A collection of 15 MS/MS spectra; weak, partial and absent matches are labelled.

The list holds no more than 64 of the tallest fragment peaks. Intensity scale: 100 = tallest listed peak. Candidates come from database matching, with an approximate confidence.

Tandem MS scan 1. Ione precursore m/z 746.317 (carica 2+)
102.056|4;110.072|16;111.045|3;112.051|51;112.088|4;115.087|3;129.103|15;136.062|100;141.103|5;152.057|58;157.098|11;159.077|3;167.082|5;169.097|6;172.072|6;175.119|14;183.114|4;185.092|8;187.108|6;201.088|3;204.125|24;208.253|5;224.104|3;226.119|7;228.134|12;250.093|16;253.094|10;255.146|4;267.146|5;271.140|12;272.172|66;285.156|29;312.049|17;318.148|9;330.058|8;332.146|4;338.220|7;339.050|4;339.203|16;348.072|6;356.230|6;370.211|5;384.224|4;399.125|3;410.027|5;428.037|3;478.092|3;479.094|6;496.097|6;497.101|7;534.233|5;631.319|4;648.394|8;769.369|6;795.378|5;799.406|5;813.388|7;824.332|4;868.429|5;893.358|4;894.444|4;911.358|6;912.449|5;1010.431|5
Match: LNGVVS[Phospho]GSGSTT[Phospho]PR, 55%; else LNGVVS[Phospho]GSGS[Phospho]TTPR, 15%; else LNGVVS[Phospho]GSGST[Phospho]TPR, 5%; else LNGVVS[Phospho]GS[Phospho]GSTTPR, 5%
The site of the modification is ambiguous.
Neutral mass: 1490.619 Da
Peak identities, taking the likeliest candidate: 175.119 is y1, 272.172 is y2, 228.134 is b2, 285.156 is b3, 384.224 is b4, 255.146 is y2-NH3, 824.332 is y8-H2O, 911.358 is y9-H3PO4, 1010.431 is y10-H3PO4, 267.146 is b3-H2O, 356.230 is a4, 271.140 is internal NGV, 370.211 is internal NGVV, 112.088 is Imm-R-NH3

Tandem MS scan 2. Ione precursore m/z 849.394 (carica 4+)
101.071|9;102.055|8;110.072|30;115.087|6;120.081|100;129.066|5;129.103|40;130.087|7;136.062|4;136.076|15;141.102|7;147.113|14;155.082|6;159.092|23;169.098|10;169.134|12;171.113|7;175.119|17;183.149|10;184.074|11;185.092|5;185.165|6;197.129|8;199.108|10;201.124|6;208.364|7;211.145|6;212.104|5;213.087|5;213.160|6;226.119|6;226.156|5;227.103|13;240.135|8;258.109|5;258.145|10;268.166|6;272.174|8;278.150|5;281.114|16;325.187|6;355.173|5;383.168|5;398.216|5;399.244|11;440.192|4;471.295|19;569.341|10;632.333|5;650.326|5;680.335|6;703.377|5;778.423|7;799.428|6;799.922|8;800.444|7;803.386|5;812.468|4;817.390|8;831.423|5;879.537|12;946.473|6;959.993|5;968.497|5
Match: SSAHGPLKSESEDT[Phospho]PGDATGHASSEPPTLPVQK, 20%; else SSAHGPLKSESEDTPGDATGHASS[Phospho]EPPTLPVQK, 10%; else SSAHGPLKSESEDTPGDATGHAS[Phospho]SEPPTLPVQK, 10%; else SSAHGPLKS[Phospho]ESEDTPGDATGHASSEPPTLPVQK, 5%
The site of the modification is ambiguous.
Neutral mass: 3393.547 Da
Peak identities, taking the likeliest candidate: 147.113 is y1, 471.295 is y4, 879.537 is y8, 383.168 is b4, 440.192 is b5, 650.326 is b7, 778.423 is b8, 129.103 is y1-H2O, 130.087 is y1-NH3, 258.145 is y2-NH3, 355.173 is a4, 101.071 is Imm-Q, 102.055 is Imm-E, 110.072 is Imm-H

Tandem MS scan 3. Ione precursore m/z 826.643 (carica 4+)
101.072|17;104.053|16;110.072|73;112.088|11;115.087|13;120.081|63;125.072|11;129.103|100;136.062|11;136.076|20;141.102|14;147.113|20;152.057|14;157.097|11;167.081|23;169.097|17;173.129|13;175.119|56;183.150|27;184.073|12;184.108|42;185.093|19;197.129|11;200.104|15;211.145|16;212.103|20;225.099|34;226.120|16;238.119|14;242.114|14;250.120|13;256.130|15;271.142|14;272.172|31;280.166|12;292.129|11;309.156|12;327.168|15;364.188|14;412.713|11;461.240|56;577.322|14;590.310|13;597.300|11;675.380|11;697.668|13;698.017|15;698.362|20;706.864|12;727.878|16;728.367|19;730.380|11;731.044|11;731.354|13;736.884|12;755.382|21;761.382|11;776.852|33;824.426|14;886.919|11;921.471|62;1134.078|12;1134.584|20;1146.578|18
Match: NPPSAAQAAMPSLKPYHTQS[Phospho]PQPPHMNVAR, 65%; else NPPSAAQAAMPS[Phospho]LKPYHTQSPQPPHMNVAR, 15%; else NPPSAAQAAMPSLKPYHT[Phospho]QSPQPPHMNVAR, 10%
The site of the modification is ambiguous.
Neutral mass: 3302.543 Da
Peak identities, taking the likeliest candidate: 175.119 is y1, 590.310 is y5, 364.188 is y6++, 824.426 is y7, 412.713 is y7++, 921.471 is y8, 461.240 is y8++, 1146.578 is y10, 212.103 is b2, 309.156 is b3, 1134.078 is y20-H3PO4++, 292.129 is b3-NH3, 184.108 is a2, 238.119 is internal PSA-H2O, 256.130 is internal PSA, 271.142 is internal AAQ, 327.168 is internal PSAA, 101.072 is Imm-Q, 104.053 is Imm-M, 110.072 is Imm-H, 112.088 is Imm-R-NH3, 136.076 is Imm-Y, 1134.584 is y20-H3PO4++ isotope

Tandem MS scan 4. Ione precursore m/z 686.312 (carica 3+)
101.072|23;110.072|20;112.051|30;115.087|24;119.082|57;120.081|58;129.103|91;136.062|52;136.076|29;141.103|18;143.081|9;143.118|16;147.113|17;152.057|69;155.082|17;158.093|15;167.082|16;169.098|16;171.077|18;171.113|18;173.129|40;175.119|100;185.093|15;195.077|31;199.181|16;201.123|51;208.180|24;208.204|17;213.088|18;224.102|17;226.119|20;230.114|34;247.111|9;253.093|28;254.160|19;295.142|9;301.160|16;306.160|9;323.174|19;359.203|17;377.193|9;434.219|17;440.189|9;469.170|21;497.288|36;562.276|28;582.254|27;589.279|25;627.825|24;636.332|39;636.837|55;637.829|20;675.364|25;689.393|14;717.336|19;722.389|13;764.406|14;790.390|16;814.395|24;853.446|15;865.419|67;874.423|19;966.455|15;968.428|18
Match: TQSGRPS[Phospho]LGSTDDLQQMR, 40%; else TQS[Phospho]GRPSLGSTDDLQQMR, 35%; else TQSGRPSLGS[Phospho]TDDLQQMR, 10%
The site of the modification is ambiguous.
Neutral mass: 2055.914 Da
Peak identities, taking the likeliest candidate: 175.119 is y1, 306.160 is y2, 434.219 is y3, 562.276 is y4, 675.364 is y5, 790.390 is y6, 230.114 is b2, 158.093 is y1-NH3, 865.419 is y16-H3PO4++, 213.088 is b2-NH3, 101.072 is Imm-Q

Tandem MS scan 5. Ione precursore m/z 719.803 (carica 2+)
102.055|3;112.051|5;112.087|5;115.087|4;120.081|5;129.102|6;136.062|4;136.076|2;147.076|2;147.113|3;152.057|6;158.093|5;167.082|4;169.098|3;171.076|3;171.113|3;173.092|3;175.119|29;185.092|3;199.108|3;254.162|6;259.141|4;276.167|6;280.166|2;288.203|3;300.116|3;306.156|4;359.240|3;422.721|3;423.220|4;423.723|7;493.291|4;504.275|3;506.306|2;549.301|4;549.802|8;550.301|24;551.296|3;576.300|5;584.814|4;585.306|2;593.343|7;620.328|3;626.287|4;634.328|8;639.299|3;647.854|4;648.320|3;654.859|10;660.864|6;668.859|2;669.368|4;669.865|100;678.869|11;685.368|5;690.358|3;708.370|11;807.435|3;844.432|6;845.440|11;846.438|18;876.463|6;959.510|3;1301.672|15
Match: ESTM[Oxidation]S[Phospho]VDSFAIR, 80%; else EST[Phospho]M[Oxidation]SVDSFAIR, 10%; else ES[Phospho]TM[Oxidation]SVDSFAIR, 5%
The site of the modification is ambiguous.
Neutral mass: 1437.591 Da
Peak identities, taking the likeliest candidate: 175.119 is y1, 288.203 is y2, 359.240 is y3, 506.306 is y4, 593.343 is y5, 708.370 is y6, 807.435 is y7, 158.093 is y1-NH3, 690.358 is y6-H2O, 876.463 is y8-H3PO4, 300.116 is b3-H2O, 102.055 is a1, 112.087 is Imm-R-NH3, 120.081 is Imm-F

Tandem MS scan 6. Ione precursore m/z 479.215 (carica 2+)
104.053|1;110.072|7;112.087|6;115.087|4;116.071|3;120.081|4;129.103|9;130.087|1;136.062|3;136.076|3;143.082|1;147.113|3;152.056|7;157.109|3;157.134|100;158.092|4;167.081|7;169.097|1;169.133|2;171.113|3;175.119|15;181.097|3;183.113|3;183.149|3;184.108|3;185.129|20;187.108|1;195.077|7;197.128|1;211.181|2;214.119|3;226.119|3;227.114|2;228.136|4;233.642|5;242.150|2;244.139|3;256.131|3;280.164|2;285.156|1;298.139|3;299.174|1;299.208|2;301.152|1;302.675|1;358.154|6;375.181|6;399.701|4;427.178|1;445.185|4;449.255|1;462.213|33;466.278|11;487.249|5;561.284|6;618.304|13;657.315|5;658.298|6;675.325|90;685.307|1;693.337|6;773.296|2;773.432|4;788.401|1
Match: ALGGVSMS[Phospho]R, 95%
PTMs: phosphorylation on S8 | Chemical formula: C35H65N12O15PS | Neutral mass: 956.415 Da | Stretches of unproven order: A1-L2, V5-S8
Peak identities: 175.119 is y1, 773.296 is y7, 185.129 is b2, 242.150 is b3, 299.174 is b4, 157.109 is y1-H2O, 158.092 is y1-NH3, 244.139 is y2-H3PO4, 375.181 is y3-H3PO4, 462.213 is y4-H3PO4, 561.284 is y5-H3PO4, 618.304 is y6-H3PO4, 675.325 is y7-H3PO4, 788.401 is y8-H3PO4, 157.134 is a2, 169.097 is internal VS-H2O, 171.113 is internal LG, 187.108 is internal VS, 214.119 is internal GGV, 228.136 is internal LGG, 301.152 is internal GGVS, 104.053 is Imm-M, 112.087 is Imm-R-NH3

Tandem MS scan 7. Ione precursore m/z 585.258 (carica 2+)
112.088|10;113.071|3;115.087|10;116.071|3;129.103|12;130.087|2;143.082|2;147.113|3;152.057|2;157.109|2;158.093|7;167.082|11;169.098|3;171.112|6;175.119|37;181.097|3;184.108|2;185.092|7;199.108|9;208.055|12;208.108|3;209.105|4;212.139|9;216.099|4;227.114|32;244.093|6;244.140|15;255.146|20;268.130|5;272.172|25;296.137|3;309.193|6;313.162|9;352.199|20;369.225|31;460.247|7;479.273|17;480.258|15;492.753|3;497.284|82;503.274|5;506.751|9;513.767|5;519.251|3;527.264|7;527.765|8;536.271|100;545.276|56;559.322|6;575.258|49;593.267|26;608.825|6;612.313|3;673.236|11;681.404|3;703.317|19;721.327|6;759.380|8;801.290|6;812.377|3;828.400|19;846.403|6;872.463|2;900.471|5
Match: SRS[Phospho]FDQPPR, 99%
PTMs: phosphorylation on S3 | Chemical formula: C46H73N16O18P | Neutral mass: 1168.501 Da | Stretches of unproven order: S1-R2
Peak identities: 175.119 is y1, 272.172 is y2, 369.225 is y3, 497.284 is y4, 612.313 is y5, 759.380 is y6, 244.140 is b2, 673.236 is b5, 801.290 is b6, 157.109 is y1-H2O, 158.093 is y1-NH3, 255.146 is y2-NH3, 352.199 is y3-NH3, 479.273 is y4-H2O, 480.258 is y4-NH3, 828.400 is y7-H3PO4, 492.753 is y8-H3PO4++, 227.114 is b2-NH3, 313.162 is b3-H3PO4, 575.258 is b5-H3PO4, 703.317 is b6-H3PO4, 536.271 is precursor-H3PO4++, 216.099 is internal DQ-CO, 244.093 is internal DQ, 112.088 is Imm-R-NH3

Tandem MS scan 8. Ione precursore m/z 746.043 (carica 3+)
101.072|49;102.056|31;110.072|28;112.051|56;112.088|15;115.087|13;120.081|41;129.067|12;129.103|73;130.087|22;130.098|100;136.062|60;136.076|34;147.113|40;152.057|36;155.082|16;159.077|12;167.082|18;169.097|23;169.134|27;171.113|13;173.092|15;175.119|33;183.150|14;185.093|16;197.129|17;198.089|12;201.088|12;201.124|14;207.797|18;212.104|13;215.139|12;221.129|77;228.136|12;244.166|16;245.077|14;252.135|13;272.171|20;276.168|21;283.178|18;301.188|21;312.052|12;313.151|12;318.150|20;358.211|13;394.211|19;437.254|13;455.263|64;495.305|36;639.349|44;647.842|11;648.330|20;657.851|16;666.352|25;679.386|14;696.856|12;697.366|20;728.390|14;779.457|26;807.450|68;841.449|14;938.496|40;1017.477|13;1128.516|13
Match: GRLPAPSQPVS[Phospho]QPTTPSPGPGK, 90%
PTMs: phosphorylation on S11 | Chemical formula: C94H155N28O33P | Neutral mass: 2235.107 Da | Stretches of unproven order: G1-A5, P6-S7, P9-Q12, P16-S17, P20-G21
Peak identities: 147.113 is y1, 301.188 is y3, 358.211 is y4, 455.263 is y5, 228.136 is y5++, 639.349 is y7, 841.449 is y9, 938.496 is y10, 495.305 is b5, 679.386 is b7, 807.450 is b8, 129.103 is y1-H2O, 130.087 is y1-NH3, 283.178 is y3-H2O, 666.352 is y14-H3PO4++, 779.457 is a8, 212.104 is internal GPG, 252.135 is internal PGP, 313.151 is internal PSQ, 101.072 is Imm-Q, 112.088 is Imm-R-NH3

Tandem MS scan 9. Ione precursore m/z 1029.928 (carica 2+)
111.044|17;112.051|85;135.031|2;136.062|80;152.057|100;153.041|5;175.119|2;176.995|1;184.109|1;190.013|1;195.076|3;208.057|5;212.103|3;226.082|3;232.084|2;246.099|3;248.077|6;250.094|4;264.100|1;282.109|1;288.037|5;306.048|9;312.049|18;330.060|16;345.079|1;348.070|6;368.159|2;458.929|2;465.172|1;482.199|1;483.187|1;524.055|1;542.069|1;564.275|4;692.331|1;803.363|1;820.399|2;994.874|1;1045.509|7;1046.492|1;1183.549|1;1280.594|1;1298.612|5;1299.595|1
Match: NPSSNYPSS[Phospho]PQQQGGTSSR, 45%; else NPSSNY[Phospho]PSSPQQQGGTSSR, 25%; else NPSSNYPS[Phospho]SPQQQGGTSSR, 15%
The site of the modification is ambiguous.
Neutral mass: 2057.841 Da
Peak identities, taking the likeliest candidate: 175.119 is y1, 564.275 is y6, 692.331 is y7, 820.399 is y8, 1045.509 is y10, 212.103 is b2, 803.363 is y8-NH3, 1298.612 is y13-H3PO4, 195.076 is b2-NH3, 282.109 is b3-NH3, 368.159 is b4-H2O, 482.199 is b5-H2O, 483.187 is b5-NH3, 184.109 is a2

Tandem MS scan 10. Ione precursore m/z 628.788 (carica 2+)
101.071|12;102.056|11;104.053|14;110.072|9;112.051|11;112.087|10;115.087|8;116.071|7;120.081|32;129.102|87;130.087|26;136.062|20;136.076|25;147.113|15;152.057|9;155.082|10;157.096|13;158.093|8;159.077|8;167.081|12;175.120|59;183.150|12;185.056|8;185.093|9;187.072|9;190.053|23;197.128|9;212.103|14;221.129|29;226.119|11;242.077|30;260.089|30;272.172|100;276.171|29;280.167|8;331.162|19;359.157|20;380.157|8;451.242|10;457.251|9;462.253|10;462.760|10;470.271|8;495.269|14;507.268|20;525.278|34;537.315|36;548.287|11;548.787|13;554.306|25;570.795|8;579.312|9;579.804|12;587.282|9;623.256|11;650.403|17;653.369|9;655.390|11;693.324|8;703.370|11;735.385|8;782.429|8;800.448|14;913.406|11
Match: DSGVFKPSS[Phospho]PR, 90%; else DSGVFKPS[Phospho]SPR, 10%
The site of the modification is ambiguous.
PTMs: phosphorylation on S9 | Chemical formula: C51H82N15O20P | Neutral mass: 1255.561 Da | Stretches of unproven order: D1-G3, F5-K6, P7-S9
Peak identities, taking the likeliest candidate: 175.120 is y1, 272.172 is y2, 623.256 is y5, 260.089 is b3, 359.157 is b4, 158.093 is y1-NH3, 525.278 is y5-H3PO4, 653.369 is y6-H3PO4, 800.448 is y7-H3PO4, 185.056 is b2-H2O, 242.077 is b3-H2O, 331.162 is a4, 579.804 is precursor-H3PO4++, 112.087 is Imm-R-NH3, 120.081 is Imm-F

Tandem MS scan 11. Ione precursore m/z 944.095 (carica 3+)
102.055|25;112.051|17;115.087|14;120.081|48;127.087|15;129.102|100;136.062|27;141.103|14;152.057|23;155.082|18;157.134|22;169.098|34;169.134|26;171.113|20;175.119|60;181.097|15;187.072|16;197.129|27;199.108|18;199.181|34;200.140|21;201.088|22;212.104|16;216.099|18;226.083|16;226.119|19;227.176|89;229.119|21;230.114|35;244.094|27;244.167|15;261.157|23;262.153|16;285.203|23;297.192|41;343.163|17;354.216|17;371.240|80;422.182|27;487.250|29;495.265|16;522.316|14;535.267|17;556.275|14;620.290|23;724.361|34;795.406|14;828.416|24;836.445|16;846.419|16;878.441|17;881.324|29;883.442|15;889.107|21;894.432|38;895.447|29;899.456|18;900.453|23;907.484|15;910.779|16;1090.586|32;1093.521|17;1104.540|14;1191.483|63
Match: EAAPT[Phospho]PVTSEDSETEVEAATSTASLTR, 45%
Neutral mass: 2829.263 Da
Peak identities: 175.119 is y1, 836.445 is y8, 907.484 is y9, 201.088 is b2, 371.240 is y3-H2O, 102.055 is a1

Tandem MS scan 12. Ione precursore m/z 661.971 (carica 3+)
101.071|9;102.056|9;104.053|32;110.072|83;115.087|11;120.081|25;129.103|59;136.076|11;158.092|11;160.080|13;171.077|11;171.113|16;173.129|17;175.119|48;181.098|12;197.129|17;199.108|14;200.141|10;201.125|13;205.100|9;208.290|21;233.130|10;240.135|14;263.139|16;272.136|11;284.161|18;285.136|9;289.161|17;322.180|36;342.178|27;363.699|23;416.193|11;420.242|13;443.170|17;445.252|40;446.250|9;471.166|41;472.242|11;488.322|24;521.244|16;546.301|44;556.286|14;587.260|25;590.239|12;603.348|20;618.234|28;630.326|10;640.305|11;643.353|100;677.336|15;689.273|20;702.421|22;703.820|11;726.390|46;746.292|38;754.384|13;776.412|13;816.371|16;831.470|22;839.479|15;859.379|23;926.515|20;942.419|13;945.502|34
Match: DSMHFAGLTSLT[Phospho]PTGVNR, 99%
PTMs: phosphorylation on T12 | Chemical formula: C81H131N24O30PS | Neutral mass: 1982.891 Da | Stretches of unproven order: D1-H4, T9-T12, G15-V16
Peak identities: 175.119 is y1, 289.161 is y2, 445.252 is y4, 546.301 is y5, 643.353 is y6, 322.180 is y6++, 471.166 is b4, 618.234 is b5, 689.273 is b6, 746.292 is b7, 859.379 is b8, 158.092 is y1-NH3, 272.136 is y2-NH3, 726.390 is y7-H3PO4, 363.699 is y7-H3PO4++, 839.479 is y8-H3PO4, 420.242 is y8-H3PO4++, 942.419 is b9-H2O, 443.170 is a4, 590.239 is a5, 171.113 is internal GL, 173.129 is internal SL-CO, 181.098 is internal PT-H2O, 199.108 is internal PT, 201.125 is internal SL, 285.136 is internal HF, 104.053 is Imm-M, 110.072 is Imm-H, 120.081 is Imm-F

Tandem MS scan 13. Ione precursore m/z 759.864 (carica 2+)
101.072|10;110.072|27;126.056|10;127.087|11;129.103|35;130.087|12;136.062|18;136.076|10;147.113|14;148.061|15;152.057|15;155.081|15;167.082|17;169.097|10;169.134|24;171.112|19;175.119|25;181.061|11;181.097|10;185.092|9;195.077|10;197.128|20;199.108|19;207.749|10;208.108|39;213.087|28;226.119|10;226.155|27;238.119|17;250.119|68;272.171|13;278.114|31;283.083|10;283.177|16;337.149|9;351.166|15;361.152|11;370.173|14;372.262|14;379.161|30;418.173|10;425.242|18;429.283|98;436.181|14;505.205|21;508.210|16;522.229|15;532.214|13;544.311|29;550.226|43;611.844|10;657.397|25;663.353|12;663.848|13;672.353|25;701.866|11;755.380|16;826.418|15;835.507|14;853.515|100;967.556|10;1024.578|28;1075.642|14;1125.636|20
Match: [Acetyl]-SS[Phospho]PTGNPVLDGPKK, 70%; else [Acetyl]-S[Phospho]SPTGNPVLDGPKK, 25%
The site of the modification is ambiguous.
Neutral mass: 1517.713 Da
Peak identities, taking the likeliest candidate: 147.113 is y1, 372.262 is y3, 429.283 is y4, 544.311 is y5, 657.397 is y6, 853.515 is y8, 967.556 is y9, 1024.578 is y10, 1125.636 is y11, 611.844 is y12++, 129.103 is y1-H2O, 130.087 is y1-NH3, 835.507 is y8-H2O, 283.177 is internal GPK, 370.173 is internal PTGN, 425.242 is internal PVLD

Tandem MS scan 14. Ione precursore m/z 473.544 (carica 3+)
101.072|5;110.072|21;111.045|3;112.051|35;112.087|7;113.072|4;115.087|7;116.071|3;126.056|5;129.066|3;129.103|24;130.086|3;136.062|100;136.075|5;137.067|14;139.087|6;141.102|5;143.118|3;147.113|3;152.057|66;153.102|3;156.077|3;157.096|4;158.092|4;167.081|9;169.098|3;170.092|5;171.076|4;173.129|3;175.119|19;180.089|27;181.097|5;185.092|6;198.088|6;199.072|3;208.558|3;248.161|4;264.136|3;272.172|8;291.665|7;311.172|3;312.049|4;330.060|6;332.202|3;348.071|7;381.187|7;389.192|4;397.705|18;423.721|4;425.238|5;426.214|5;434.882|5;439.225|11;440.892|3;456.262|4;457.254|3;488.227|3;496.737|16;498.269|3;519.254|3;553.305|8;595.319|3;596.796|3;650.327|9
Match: QSLDT[Phospho]PDRGHGR, 99%
PTMs: phosphorylation on T5 | Chemical formula: C53H88N21O23P | Neutral mass: 1417.610 Da | Stretches of unproven order: Q1-T5, P6-D7, G9-G11
Peak identities: 175.119 is y1, 426.214 is y4, 291.665 is y5++, 397.705 is y7++, 158.092 is y1-NH3, 389.192 is y7-NH3++, 439.225 is y8-H3PO4++, 496.737 is y9-H3PO4++, 596.796 is y11-H3PO4++, 198.088 is b2-H2O, 199.072 is b2-NH3, 311.172 is b3-H2O, 101.072 is a1, 440.892 is precursor-H3PO4+++, 110.072 is Imm-H, 112.087 is Imm-R-NH3

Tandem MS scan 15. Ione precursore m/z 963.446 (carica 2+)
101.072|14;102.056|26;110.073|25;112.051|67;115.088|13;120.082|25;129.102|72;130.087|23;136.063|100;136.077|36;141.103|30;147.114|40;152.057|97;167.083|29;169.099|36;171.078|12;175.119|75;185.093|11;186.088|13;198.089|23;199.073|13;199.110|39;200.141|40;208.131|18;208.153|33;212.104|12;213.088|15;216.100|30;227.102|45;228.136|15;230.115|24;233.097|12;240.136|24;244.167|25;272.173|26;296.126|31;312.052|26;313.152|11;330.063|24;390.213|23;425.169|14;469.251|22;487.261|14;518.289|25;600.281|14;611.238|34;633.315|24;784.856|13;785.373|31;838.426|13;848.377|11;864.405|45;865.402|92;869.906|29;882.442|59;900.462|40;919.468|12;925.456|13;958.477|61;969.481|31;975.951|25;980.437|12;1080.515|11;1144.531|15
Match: MTAGTGVLQS[Phospho]PPGTSAGASR, 85%
PTMs: phosphorylation on S10 | Chemical formula: C75H129N24O31PS | Neutral mass: 1924.877 Da | Stretches of unproven order: M1-T2, A3-S10, P11-A16, G17-S19
Peak identities: 175.119 is y1, 390.213 is y4, 900.462 is y10, 233.097 is b2, 882.442 is y10-H2O, 969.481 is y11-H3PO4, 600.281 is b7-H2O, 101.072 is Imm-Q

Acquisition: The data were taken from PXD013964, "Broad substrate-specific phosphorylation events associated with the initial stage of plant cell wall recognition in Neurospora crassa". Source species: Neurospora crassa. Proteins were cut into peptides with trypsin. Spectra were acquired on Q Exactive.